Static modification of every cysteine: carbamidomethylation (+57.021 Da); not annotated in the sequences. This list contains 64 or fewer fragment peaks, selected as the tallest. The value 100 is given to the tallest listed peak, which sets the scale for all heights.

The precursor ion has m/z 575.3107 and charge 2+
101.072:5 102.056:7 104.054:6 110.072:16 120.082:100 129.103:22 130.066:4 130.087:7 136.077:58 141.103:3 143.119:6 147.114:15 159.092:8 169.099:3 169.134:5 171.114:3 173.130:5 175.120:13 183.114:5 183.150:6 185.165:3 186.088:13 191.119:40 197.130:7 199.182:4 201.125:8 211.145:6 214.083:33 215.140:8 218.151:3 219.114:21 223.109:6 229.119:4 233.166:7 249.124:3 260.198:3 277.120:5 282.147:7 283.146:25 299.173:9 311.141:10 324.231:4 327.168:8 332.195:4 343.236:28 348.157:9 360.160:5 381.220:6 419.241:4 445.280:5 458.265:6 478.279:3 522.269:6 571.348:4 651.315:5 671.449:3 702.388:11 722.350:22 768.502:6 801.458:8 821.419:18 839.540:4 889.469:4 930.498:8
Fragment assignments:
y1: 147.114
y3: 343.236
y4: 458.265
y5: 571.348
y6: 702.388
y7: 801.458
y8: 930.498
b2: 219.114
b3: 348.157
y1-H2O: 129.103
y1-NH3: 130.087
a2: 191.119
int. EVM: 360.160
E immonium: 102.056
M immonium: 104.054
F immonium: 120.082
Proposed peptide: AFEVMLDPVK as its M+1 isotope (high, 90%)
Bonds covered: 7 of 9; Neutral mass: 1148.607 Da (M+1 peak); Residues whose order the peaks leave open: A1-F2, P8-V9
Likely interfering peptide: YFAPLIINAK, charge 2, m/z 575.34; its peaks: y2 218.151, b2 311.141, y3 332.195, y4 445.280, y6 671.449, y7 768.502, y8 839.540

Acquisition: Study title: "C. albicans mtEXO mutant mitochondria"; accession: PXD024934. Sample from Candida albicans. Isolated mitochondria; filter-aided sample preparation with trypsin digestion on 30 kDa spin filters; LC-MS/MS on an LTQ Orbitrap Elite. Experimental condition: material: isolated mitochondria; extract: FASP trypsin digest. Proteins were proteolysed with trypsin. Acquisition details: instrument LTQ Orbitrap Elite, fragmentation HCD.